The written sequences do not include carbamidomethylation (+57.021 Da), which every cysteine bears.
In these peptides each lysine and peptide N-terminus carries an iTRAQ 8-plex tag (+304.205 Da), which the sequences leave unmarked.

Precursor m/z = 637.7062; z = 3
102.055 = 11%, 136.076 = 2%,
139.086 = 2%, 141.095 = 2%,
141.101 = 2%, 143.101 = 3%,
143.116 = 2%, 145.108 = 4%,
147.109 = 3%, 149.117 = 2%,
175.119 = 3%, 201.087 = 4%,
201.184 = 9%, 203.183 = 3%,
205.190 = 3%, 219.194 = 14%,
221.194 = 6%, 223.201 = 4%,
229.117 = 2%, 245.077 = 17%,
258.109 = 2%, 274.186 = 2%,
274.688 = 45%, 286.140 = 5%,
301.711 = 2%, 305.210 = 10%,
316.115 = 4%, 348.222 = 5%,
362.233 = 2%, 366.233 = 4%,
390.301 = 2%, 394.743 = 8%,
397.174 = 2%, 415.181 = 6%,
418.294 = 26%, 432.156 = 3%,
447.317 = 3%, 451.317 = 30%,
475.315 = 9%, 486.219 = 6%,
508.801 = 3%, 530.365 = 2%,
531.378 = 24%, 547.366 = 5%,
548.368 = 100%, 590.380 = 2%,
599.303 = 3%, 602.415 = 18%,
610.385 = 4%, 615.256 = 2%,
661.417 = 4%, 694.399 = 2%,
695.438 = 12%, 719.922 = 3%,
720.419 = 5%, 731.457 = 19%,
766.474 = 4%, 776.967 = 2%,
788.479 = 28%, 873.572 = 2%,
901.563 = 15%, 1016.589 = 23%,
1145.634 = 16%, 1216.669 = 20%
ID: IIAEGLDEAFPK 99%
Formula: C74[13C]14H143N19[15N]2O25
Calculated mass: 1910.0974 Da
Precursor error: -0.3 ppm
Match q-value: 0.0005
Precursor neutral mass: 1910.097 Da
Residues the ladder does not order: none
Peak identities:
Imm-E	102.055
internal AE	201.087
internal LD	229.117
internal DE	245.077
internal AEG	258.109
y2(2+)	274.688
internal GLD	286.140
cleaved tag	305.210
internal DEA	316.115
y3(2+)	348.222
a1	390.301
internal EGLD	415.181
b1	418.294
y1	451.317
b2	531.378
y2	548.368
b3	602.415
y3	695.438
b4	731.457
y4	766.474
b5	788.479
a6	873.572
b6	901.563
b7	1016.589
b8	1145.634
b9	1216.669

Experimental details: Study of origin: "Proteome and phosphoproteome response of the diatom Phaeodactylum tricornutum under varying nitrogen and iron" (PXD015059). The sample was prepared from Phaeodactylum tricornutum. The diatom Phaeodactylum tricornutum was grown under varying iron levels over a diel cycle, or under short-term nitrogen changes with different nitrogen sources. The proteome and phosphoproteome were profiled with iTRAQ labelling to find phosphorylation changes tied to nutrient status. Conditions of this sample: material: cells. Digestion enzyme: trypsin. Acquisition instrument: LTQ Orbitrap Velos.